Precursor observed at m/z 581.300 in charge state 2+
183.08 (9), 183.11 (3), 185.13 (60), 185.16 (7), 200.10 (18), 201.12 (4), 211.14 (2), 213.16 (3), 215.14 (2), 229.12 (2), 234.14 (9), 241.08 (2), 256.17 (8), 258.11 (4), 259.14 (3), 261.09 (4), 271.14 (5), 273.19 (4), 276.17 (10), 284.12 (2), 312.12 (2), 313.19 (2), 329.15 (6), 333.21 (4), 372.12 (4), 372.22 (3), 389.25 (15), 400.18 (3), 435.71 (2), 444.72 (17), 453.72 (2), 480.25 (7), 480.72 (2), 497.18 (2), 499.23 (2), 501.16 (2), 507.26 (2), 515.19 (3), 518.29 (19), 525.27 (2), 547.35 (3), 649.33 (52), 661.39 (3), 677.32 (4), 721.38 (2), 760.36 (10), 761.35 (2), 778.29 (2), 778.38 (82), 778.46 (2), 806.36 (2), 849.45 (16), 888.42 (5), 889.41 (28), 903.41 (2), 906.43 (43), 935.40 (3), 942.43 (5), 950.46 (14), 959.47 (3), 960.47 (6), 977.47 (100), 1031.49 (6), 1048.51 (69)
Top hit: IAAQEMELTR (99%)
Calculated monoisotopic mass: 1160.5860 Da
Bond coverage: 8 of 9
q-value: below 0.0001
Species: Chlorobaculum tepidum
Neutral mass: 1160.585 Da
Identified fragments:
- b2+, 185.13
- int AQ, 200.10
- int LT, 215.14
- b3+, 256.17
- int QE, 258.11
- y2-NH3+, 259.14
- int EM, 261.09
- int AAQ, 271.14
- y2+, 276.17
- int AQE, 329.15
- y3-NH3+, 372.22
- y3+, 389.25
- int AAQE, 400.18
- y7-H2O++, 444.72
- y7++, 453.72
- y8-NH3++, 480.72
- y4+, 518.29
- y5+, 649.33
- y6-H2O+, 760.36
- y6-NH3+, 761.35
- y6+, 778.38
- y7-H2O+, 888.42
- y7-NH3+, 889.41
- y7+, 906.43
- y8+, 977.47
- y9-NH3+, 1031.49
- y9+, 1048.51
Likely co-fragmented peptide: IAQGMNTLVSK (2+, m/z 581.32): y2+ 234.14, b3+ 313.19, y3+ 333.21, y5+ 547.35, y6+ 661.39, y8+ 849.45

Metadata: Sample species: Chlorobaculum tepidum TLS. Experimental condition: material: whole cell lysate; time: 40 hours post incubation. Digestion enzyme: trypsin. Ions fragmented via HCD.